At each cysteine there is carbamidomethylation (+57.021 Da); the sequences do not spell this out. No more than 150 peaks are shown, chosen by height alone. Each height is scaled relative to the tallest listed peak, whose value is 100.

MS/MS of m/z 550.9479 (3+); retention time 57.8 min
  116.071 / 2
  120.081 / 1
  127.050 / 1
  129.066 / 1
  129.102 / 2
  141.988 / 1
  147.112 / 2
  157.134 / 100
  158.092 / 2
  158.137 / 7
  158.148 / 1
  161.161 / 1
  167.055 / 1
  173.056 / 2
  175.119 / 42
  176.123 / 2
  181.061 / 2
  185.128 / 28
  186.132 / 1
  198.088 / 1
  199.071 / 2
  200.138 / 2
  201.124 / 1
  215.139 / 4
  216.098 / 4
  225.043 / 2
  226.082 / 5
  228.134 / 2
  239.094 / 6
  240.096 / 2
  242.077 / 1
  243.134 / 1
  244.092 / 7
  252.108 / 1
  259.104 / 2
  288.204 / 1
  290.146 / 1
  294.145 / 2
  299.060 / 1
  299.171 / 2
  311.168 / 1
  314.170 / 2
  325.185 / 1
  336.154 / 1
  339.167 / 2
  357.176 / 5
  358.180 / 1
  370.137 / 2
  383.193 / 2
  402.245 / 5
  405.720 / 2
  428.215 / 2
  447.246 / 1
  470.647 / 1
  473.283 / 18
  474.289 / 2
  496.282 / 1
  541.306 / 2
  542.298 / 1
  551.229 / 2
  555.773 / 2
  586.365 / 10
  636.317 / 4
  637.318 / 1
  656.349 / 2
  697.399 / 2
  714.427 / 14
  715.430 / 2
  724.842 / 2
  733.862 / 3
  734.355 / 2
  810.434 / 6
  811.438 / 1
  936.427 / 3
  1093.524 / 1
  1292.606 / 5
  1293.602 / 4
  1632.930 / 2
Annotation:
* 175.119 = y1 +R
* 290.146 = y2 +D
* 810.434 = y6
* 405.720 = y6²⁺
* 555.773 = y9²⁺ +AND
* 733.862 = y12²⁺ +ENL
* 185.128 = b2 +AI
* 314.170 = b3 +E
* 428.215 = b4 +N
* 158.092 = y1-NH3
* 656.349 = y5-NH3
* 1093.524 = y9-NH3
* 157.134 = a2
* 200.138 = int NL-CO
* 215.139 = int IE-CO
* 216.098 = int EN-CO
* 226.082 = int EN-H2O
* 228.134 = int NL
* 243.134 = int IE
* 244.092 = int EN
* 252.108 = int HN
* 299.171 = int NLA
* 339.167 = int IEN-H2O
* 357.176 = int IEN
* 158.137 = a2 isotope
* 176.123 = y1 isotope
* 186.132 = b2 isotope
* 358.180 = int IEN isotope
* 811.438 = y6 isotope
Top hit: AIENLANDHNIRDR, firm
Modified residues: none | Matched intensity: 66% | Bond coverage: 7 of 13 | Organism: Helicobacter pylori | Precursor neutral mass: 1649.822 Da | Order not shown by the fragments: A1-I2, A6-D8, H9-R12

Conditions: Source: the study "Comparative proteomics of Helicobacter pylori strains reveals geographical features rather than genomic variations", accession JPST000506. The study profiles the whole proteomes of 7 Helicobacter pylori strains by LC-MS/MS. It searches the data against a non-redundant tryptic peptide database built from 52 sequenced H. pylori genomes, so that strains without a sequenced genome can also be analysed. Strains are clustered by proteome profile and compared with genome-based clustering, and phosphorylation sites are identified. Recorded for this sample: organism: Helicobacter pylori. The digestion used trypsin.